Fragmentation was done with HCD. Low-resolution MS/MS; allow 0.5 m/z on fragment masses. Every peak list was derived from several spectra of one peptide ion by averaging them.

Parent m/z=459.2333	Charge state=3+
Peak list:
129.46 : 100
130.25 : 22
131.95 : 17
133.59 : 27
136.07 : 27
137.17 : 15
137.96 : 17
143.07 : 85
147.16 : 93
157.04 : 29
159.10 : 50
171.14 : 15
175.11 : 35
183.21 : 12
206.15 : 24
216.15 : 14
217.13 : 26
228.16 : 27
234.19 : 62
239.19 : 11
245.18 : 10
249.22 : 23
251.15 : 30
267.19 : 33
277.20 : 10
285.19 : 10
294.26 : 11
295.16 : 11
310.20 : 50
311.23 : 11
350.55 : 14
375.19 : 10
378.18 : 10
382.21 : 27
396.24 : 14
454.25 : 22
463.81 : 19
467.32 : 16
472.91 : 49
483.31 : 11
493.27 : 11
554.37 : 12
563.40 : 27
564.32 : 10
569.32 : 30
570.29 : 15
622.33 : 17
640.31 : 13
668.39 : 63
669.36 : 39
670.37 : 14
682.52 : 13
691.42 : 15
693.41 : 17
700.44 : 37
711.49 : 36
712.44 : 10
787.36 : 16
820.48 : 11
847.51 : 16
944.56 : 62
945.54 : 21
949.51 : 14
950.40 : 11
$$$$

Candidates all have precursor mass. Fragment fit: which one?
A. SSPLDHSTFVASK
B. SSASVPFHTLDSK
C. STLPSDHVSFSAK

Answer B: SSASVPFHTLDSK.

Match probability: 0.99
Fragment annotation: y1 147.16, y2 234.19, y5 563.40, y6 700.44, y7 847.51, y8 944.56, y8^2 472.91, b2 175.11, y2-H2O 216.15, y2-NH3 217.13, b3-H2O 228.16, y5 13C 564.32, y8 13C 945.54